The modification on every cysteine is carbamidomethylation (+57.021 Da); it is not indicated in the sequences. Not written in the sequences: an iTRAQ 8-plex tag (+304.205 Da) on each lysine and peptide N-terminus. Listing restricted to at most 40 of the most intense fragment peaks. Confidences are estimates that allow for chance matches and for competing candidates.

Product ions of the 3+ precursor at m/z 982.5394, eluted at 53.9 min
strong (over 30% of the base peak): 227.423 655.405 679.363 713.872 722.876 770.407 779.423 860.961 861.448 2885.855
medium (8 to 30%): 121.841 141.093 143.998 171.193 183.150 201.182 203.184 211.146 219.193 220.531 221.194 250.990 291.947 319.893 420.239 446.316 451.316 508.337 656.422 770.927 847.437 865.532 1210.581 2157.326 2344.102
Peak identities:
mz,ion
451.316,y1 +K
508.337,y2 +G
655.405,y3 +F
865.532,y5 +PI
420.239,b1 +D
679.363,b7^2
722.876,b8^2 +S
779.423,b9^2 +L
860.961,b10^2 +Y
713.872,b8-18^2
770.407,b9-18^2
Likeliest peptide: DKETGMSSLYVFNPIFGK
Reliability: 99%
PTMs: only the fixed ones | Error: -5.9 ppm | Share of listed intensity explained: 39% | Cleavages seen: 9 of 17 | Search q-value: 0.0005 | Precursor neutral mass: 2944.596 Da | Residues whose order the peaks leave open: K2-S7, V11-N13, P14-I15

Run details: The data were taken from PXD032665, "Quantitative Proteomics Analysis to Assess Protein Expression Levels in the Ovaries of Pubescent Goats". Sample from Capra hircus. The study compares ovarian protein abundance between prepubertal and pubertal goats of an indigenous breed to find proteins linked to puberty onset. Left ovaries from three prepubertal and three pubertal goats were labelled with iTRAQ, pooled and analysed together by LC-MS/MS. The sample: strain: Anhui white goat; material: ovary; itraq mix: prepubertal and pubertal ovaries. Proteolysis was carried out with trypsin. Data acquired on Q Exactive HF.